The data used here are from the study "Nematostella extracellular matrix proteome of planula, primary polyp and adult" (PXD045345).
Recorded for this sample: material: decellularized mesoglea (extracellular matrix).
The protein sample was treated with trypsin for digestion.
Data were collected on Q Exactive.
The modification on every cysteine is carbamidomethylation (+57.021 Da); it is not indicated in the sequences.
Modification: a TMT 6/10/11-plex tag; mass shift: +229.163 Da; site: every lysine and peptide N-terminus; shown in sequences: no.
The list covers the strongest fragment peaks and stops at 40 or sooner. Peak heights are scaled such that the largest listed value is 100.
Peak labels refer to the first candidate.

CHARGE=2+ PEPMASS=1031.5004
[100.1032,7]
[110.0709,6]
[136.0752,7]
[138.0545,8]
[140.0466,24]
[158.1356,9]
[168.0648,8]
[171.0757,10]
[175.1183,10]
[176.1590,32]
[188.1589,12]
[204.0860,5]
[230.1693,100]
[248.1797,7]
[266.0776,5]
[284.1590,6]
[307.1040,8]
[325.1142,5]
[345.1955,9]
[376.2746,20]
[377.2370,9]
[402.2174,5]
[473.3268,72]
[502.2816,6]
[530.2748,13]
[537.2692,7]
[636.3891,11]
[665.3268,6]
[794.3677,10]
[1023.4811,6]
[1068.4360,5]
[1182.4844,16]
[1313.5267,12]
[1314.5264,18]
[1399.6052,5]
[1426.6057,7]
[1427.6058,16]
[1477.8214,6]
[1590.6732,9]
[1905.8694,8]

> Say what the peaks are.
376.2746 y1+
473.3268 y2+
636.3891 y3+
377.2370 b1+
537.2692 b2+
665.3268 b3+
794.3677 b4+
1068.4360 b6+
1182.4844 b7+
1313.5267 b8+
1426.6057 b9+
136.0752 immonium Y
230.1693 whole tag
1314.5264 b8+ isotope

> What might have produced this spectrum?
* FCQECNNMLYPK	0.99

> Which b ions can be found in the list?
b1, b2, b3, b4, b6, b7, b8 and b9.

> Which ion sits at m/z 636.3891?
m/z 636.3891 corresponds to y3+, i.e. the last 3 residues (YPK), charge 1+.